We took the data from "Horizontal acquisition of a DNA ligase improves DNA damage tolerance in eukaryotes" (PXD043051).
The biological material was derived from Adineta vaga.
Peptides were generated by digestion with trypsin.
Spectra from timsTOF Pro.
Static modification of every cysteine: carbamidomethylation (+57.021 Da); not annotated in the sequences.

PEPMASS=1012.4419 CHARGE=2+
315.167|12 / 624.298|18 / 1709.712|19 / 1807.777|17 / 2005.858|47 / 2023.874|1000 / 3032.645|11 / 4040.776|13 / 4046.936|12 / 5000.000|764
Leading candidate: NTVWQSGGCHSWYQDAK (60%)
Observed mass: 2022.869 Da
Ions assigned:
315.167|12 b3 / 624.298|18 y5 / 1709.712|19 y14 / 1807.777|17 ? / 2005.858|47 ? / 2023.874|1000 prec / 3032.645|11 ? / 4040.776|13 ? / 4046.936|12 ? / 5000.000|764 ?